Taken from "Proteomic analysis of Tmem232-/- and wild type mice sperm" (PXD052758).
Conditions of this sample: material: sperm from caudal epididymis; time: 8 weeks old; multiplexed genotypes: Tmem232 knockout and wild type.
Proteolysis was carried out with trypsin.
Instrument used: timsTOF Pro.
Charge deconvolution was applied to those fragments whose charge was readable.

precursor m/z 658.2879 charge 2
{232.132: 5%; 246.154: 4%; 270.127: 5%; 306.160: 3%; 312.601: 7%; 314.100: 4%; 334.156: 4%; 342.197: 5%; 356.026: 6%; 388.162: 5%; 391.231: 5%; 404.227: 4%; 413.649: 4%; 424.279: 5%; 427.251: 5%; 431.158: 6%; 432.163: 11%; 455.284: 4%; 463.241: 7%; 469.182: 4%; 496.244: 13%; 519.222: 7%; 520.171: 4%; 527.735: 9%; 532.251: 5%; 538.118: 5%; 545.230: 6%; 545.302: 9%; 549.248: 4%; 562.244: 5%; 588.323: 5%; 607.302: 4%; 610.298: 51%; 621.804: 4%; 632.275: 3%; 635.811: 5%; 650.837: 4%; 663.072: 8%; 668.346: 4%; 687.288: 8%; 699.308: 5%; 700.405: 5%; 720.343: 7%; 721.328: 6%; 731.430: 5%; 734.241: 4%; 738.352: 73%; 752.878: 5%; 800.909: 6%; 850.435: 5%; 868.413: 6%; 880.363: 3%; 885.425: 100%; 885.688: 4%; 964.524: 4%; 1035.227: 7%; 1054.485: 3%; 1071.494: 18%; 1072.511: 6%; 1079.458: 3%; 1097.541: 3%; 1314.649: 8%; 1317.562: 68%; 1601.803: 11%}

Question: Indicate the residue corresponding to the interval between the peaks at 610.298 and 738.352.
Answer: The gap equals 128.054 and corresponds to glutamine (Q), which has a residue mass of 128.059.

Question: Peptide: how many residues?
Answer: 10 amino acid residues.

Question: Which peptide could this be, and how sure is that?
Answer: DEWFQNSYAR
Confidence: secure

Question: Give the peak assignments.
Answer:
m/z 246.154: y2
m/z 306.160: int. WF-CO
m/z 334.156: int. WF
m/z 431.158: b3
m/z 496.244: y4
m/z 527.735: y8-NH3++
m/z 610.298: y5
m/z 720.343: y6-H2O
m/z 721.328: y6-NH3
m/z 738.352: y6
m/z 885.425: y7
m/z 1054.485: y8-NH3
m/z 1071.494: y8

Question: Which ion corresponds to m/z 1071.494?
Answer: The peak at m/z 1071.494 comes from y8, that is, the last 8 residues (WFQNSYAR), charge 1+.

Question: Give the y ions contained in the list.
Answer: y2, y4, y5, y6, y7 and y8.